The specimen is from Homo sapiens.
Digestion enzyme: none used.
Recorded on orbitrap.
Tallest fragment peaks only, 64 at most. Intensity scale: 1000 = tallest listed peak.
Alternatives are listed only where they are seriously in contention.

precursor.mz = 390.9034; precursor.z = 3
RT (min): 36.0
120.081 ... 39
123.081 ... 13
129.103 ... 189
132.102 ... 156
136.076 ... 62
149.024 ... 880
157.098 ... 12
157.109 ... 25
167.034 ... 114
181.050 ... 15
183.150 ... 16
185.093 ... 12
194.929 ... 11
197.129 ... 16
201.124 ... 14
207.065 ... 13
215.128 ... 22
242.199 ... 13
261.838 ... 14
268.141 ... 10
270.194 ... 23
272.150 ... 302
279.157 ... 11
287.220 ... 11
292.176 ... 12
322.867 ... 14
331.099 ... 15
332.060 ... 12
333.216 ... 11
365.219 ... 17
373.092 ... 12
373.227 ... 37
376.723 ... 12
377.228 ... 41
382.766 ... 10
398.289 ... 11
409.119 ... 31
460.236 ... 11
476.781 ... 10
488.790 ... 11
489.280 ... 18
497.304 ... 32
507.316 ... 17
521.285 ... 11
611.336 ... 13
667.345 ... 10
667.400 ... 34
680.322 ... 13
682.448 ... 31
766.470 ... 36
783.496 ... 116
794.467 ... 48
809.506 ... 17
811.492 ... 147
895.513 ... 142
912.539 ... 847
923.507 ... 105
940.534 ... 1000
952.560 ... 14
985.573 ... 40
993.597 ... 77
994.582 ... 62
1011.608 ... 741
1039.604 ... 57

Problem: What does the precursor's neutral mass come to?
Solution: 1169.688 Da, i.e. (m/z − 1.00728) × 3.

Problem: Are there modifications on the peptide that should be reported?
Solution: Negative.

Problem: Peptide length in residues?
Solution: 9 amino acid residues.

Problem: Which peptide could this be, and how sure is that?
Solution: RLKQREEVL - 99%

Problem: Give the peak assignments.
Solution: y1 132.102; a2 242.199; b2 270.194; b5-NH3²⁺ 333.216; b3 398.289; b5 682.448; a6 783.496; b6-NH3 794.467; b6 811.492; a7 912.539; b7-NH3 923.507; b7 940.534; a8 1011.608; b8 1039.604